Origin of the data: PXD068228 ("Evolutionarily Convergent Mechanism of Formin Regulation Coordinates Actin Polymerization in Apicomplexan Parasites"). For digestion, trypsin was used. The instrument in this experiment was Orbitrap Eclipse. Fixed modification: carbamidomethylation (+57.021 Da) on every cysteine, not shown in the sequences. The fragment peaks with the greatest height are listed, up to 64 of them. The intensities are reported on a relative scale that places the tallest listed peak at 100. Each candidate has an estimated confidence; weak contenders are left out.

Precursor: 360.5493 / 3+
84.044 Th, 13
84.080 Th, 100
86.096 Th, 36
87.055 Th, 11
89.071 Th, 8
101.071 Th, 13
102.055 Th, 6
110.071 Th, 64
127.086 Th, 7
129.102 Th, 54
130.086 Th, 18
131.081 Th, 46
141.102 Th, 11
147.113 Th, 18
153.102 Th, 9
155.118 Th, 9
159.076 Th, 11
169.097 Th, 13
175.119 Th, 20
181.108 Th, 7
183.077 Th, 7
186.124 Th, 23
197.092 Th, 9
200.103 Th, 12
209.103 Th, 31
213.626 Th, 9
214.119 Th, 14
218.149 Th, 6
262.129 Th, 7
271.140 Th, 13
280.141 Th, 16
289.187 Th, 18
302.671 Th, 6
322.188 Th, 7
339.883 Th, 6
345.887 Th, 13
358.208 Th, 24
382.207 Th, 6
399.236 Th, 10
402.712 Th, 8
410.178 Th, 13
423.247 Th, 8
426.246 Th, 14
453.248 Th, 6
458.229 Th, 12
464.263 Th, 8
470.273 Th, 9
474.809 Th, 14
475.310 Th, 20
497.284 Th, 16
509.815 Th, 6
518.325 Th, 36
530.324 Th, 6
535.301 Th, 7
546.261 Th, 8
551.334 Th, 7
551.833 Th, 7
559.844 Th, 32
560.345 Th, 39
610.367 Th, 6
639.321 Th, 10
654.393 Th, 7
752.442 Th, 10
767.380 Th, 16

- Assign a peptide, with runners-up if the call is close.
  KAQAALAHAAK
Match confidence: confident, 99%

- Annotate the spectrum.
  - 147.113: y1
- 218.149: y2
- 289.187: y3
- 426.246: y4
- 213.626: y4^2
- 497.284: y5
- 610.367: y6
- 752.442: y8
- 399.236: b4
- 470.273: b5
- 654.393: b7
- 129.102: y1-18
- 130.086: y1-17
- 382.207: b4-17
- 453.248: b5-17
- 271.140: internal-AQA
- 280.141: internal-AHA
- 322.188: internal-LAH
- 84.044: imm Q-17
- 84.080: imm K-17
- 86.096: imm L/I
- 101.071: imm Q
- 110.071: imm H

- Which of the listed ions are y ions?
  y1, y2, y3, y4, y5, y6 and y8.